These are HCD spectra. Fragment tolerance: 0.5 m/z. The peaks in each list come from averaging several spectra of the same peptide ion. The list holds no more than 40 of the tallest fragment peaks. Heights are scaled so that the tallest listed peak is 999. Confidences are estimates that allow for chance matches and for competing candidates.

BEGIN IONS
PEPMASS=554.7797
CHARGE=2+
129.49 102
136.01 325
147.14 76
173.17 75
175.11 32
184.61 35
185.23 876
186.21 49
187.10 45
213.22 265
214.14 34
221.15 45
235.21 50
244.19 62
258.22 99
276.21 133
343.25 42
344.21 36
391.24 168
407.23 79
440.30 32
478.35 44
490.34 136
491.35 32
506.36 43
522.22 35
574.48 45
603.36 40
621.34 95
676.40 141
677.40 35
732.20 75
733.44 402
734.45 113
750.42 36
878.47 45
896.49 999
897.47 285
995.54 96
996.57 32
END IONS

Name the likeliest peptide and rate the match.
1) IVYGGEVDEK, 0.99

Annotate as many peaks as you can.
147.14	y(1)
276.21	y(2)
391.24	y(3)
676.40	y(6)
733.44	y(7)
896.49	y(8)
995.54	y(9)
213.22	b(2)
258.22	y(2)-H2O
878.47	y(8)-H2O
185.23	a(2)
490.34	y(4) or b(5)
136.01	imm. Y
677.40	y(6) isotope
734.45	y(7) isotope
897.47	y(8) isotope
996.57	y(9) isotope

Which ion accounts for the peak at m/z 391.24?
The identity of the m/z 391.24 peak is y(3): the last 3 residues (DEK), charge 1+.

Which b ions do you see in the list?
b2.

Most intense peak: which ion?
The signal at m/z 896.49 is annotated y(8): the last 8 residues (YGGEVDEK), charge 1+.